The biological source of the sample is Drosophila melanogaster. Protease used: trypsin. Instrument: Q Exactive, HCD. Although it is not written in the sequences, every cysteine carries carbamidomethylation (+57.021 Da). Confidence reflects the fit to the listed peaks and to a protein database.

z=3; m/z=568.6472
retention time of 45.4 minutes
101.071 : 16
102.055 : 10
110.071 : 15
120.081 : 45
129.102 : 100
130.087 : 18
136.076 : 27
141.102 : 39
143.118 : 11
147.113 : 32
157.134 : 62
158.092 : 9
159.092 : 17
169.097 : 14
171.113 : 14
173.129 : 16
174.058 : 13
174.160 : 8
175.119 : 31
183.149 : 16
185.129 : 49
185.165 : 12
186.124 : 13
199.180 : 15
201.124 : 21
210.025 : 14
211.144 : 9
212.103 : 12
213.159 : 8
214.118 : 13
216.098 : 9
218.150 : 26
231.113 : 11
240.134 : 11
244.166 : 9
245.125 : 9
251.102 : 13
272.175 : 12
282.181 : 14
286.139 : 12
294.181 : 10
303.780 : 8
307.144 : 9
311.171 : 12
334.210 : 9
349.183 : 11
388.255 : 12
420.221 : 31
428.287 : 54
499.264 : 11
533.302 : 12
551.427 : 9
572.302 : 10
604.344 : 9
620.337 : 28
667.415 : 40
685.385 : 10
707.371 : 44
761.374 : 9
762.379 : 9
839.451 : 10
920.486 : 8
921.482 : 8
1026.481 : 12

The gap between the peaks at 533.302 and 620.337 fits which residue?
Between the peaks lies a gap of 87.035, matching serine (S), for which the residue mass is 87.032.

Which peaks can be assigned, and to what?
175.119 (y1 +R), 349.183 (y3 +SS), 420.221 (y4 +A), 533.302 (y5 +I), 620.337 (y6 +S), 707.371 (y7 +S), 920.486 (y9 +NV), 572.302 (b6), 685.385 (b7 +I), 158.092 (y1-NH3), 245.125 (y2-NH3), 921.482 (y9 isotope)

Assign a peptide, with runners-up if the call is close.
LKDGASIVNVSSIASSR, 99%

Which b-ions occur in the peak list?
b6 and b7.

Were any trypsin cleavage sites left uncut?
After K2; 1 in total.